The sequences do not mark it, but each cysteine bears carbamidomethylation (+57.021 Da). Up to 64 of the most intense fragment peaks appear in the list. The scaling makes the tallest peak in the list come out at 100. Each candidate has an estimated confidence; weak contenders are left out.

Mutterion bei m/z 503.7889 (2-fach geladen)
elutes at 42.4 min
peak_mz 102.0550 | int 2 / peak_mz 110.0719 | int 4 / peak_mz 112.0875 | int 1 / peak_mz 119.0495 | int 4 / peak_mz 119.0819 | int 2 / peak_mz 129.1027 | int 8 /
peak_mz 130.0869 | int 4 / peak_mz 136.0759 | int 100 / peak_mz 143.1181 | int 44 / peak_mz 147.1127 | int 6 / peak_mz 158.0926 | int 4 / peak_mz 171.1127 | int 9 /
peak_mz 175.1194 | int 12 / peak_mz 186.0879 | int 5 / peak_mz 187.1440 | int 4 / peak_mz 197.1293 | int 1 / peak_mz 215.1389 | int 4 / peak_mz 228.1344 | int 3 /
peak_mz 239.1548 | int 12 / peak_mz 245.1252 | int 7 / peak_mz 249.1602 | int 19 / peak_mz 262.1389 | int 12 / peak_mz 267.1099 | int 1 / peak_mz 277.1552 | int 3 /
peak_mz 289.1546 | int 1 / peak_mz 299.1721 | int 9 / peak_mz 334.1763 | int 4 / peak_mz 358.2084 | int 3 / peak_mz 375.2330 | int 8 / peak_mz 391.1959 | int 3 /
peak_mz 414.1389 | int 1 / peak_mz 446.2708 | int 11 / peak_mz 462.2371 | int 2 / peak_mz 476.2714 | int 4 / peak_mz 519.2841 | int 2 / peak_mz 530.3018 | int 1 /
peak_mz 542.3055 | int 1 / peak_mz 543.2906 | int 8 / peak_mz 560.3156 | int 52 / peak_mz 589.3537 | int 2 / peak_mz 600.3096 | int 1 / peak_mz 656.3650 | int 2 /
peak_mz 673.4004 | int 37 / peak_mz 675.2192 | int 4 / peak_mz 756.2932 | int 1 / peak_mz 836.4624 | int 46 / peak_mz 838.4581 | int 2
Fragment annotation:
175.12: y1
375.23: y3
446.27: y4
560.32: y5
673.40: y6
836.46: y7
171.11: b2
334.18: b3
158.09: y1-NH3
245.13: y2-NH3
358.21: y3-NH3
542.31: y5-H2O
543.29: b5-H2O
143.12: a2
186.09: internal NA
228.13: internal LN
249.16: internal IY-CO
277.16: internal IY
299.17: internal LNA
391.20: internal YLN
462.24: internal YLNA
112.09: R-NH3 immonium
136.08: Y immonium
ID: GIYLNALSR (prob. 99%)
Modified residues: none | Explained intensity: 82% | Observed mass: 1005.563 Da | Residues whose order the peaks leave open: G1-I2, L7-S8

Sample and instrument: Sample conditions: organism: Treponema pedis; material: cell pellet. The proteins had been digested by trypsin. Acquisition instrument: Q Exactive.